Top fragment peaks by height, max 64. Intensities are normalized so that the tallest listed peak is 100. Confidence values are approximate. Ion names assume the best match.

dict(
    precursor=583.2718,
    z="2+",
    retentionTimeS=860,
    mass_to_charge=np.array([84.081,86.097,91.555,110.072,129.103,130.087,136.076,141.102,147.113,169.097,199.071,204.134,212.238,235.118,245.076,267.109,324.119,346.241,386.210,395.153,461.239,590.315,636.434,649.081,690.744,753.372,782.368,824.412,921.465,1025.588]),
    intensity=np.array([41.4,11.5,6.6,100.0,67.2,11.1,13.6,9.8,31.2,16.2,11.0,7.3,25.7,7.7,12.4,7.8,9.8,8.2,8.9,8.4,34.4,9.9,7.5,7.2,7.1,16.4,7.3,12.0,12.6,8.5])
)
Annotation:
y1 +K: 147.113
y3 +AK: 346.241
y5 +ED: 590.315
y6 +Y: 753.372
y7 +A: 824.412
y8 +P: 921.465
y8 2+: 461.239
b2 +ED: 245.076
y1-H2O: 129.103
y1-NH3: 130.087
b3-H2O: 324.119
b4-H2O: 395.153
immonium K-NH3: 84.081
immonium Y: 136.076
Top hit: EDPAYEDAKK (near certain)
Modified residues: none
Calculated mass: 1164.5299 Da
Bond coverage: 6 of 9
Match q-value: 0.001

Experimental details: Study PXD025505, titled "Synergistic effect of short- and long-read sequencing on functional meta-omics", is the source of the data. Enzyme used for proteolysis: trypsin. Data were collected on Q Exactive HF.